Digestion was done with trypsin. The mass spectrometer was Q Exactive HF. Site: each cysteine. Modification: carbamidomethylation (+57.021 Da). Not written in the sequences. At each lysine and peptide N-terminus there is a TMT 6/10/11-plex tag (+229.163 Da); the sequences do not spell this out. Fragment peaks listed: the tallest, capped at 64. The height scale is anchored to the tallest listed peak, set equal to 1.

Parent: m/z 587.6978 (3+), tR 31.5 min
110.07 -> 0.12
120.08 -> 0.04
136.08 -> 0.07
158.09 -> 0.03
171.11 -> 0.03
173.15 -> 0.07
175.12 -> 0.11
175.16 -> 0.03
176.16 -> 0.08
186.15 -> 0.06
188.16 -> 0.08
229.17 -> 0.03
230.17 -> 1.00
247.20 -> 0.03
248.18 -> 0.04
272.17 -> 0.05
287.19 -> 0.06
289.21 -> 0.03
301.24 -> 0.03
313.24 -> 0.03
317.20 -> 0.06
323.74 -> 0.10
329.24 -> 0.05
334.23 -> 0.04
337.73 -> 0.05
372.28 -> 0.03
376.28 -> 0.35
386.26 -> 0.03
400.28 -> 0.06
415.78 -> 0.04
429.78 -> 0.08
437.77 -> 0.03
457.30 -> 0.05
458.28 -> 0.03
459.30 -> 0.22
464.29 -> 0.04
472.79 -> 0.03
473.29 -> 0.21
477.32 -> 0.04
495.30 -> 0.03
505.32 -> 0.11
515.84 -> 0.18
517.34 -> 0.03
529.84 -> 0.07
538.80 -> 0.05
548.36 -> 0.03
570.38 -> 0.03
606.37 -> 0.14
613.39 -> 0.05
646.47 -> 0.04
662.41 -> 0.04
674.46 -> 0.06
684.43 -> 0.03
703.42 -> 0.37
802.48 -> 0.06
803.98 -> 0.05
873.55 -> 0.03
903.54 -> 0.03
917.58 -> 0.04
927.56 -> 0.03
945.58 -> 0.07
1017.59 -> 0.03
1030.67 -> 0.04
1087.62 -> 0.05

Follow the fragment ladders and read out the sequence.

Precursor m/z 587.6978 at 3+ works out to 1760.072 Da neutral mass.

Beginning at water plus a proton (19.018), read the y ions from the C-terminus:
y1 376.28: +357.26 = K(+229.16)
y2 505.32: +129.04 = E
y3 606.37: +101.05 = T
y4 703.42: +97.05 = P
y6 903.54: +200.12 = possibly L/I + S, or T + V
y8 1087.62: +184.08 = possibly P + S
MH+ exceeds the last y ion by 673.46, corresponding to possibly K(+229.16) + S, after taking off the terminal +229.16

b ions: N-terminus first, starting mass one proton (1.007):
b1 317.20: +316.19 = S with the terminal +229.16
b2 674.46: +357.26 = K(+229.16)
b 945.58: +271.12 = possibly D + R

Between the cleavages of b 945.58 and y 903.54, by the precursor mass: 87.03 = S
Between the cleavages of b 945.58 and y 703.42, by the precursor mass: 113.09 = L/I

That gives SK[184.08 Da]SLPTEK; these steps do not settle the rest. I and L are not distinguished.

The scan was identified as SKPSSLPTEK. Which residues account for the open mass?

184.08 Da is PS, whose residues add up to 184.085.
The peptide's calculated mass is 1760.065 Da.

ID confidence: 0.99
Peak identities: 230.17: cleaved tag, 289.21: a1, 317.20: b1, 337.73: b2++, 376.28: y1, 386.26: b3++, 429.78: b4++, 464.29: b5-H2O++, 473.29: b5++, 505.32: y2, 529.84: b6++, 606.37: y3, 646.47: a2, 674.46: b2, 703.42: y4, 903.54: y6, 917.58: a5, 927.56: b5-H2O, 945.58: b5, 1087.62: y8